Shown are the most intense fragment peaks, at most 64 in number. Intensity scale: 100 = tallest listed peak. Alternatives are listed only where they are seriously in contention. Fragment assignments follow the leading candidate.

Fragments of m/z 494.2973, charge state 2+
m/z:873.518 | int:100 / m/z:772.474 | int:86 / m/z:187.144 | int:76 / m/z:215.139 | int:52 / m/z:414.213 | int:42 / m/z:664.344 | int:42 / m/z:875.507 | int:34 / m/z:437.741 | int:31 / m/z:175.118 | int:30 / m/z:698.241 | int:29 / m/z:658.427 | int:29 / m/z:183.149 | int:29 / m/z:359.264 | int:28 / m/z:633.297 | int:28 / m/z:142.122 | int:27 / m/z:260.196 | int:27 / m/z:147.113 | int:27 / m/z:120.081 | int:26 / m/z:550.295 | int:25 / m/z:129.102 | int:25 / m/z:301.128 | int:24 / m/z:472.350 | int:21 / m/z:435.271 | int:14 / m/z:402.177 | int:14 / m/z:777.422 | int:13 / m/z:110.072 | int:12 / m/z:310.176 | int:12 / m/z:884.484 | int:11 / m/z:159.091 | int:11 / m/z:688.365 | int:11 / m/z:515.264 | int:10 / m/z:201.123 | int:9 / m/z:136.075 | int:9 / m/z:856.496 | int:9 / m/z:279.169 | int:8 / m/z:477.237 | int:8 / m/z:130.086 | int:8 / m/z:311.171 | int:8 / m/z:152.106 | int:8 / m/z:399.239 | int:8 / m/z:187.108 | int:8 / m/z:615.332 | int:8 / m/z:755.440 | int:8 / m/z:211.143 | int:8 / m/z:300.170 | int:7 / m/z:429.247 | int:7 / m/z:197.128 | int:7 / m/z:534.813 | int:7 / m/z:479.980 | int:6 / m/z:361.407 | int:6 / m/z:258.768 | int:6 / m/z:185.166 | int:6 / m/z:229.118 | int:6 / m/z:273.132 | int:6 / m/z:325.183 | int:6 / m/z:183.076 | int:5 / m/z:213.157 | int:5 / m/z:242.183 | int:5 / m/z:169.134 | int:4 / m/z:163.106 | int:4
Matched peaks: 129.102: y1-H2O, 130.086: y1-NH3, 147.113: y1, 159.091: imm(W), 185.166: int LV-CO, 187.144: a2, 197.128: b2-H2O, 213.157: int LV, 215.139: b2, 260.196: y2, 273.132: int NW-CO, 300.170: int WL, 301.128: int NW, 311.171: b3-H2O, 359.264: y3, 399.239: int WLV, 402.177: int TNW, 414.213: int NWL, 472.350: y4, 515.264: b4, 658.427: y5, 755.440: y6-NH3, 772.474: y6, 856.496: y7-NH3, 873.518: y7
Peptide call: ITNWLVLK with an M+1 precursor
Match probability: 90%
Monoisotopic mass: 985.5961 Da
Backbone bonds with an ion: 7 of 7
Protein match: Trinucleotide repeat-containing gene 6A protein (TNRC6A, Q8NDV7)
Position in protein: 1779-1786
Observed mass: 986.580 Da (M+1 peak)
Order not shown by the fragments: none

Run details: The sample was sourced from Homo sapiens. Digestion protease: trypsin. Ions fragmented via HCD.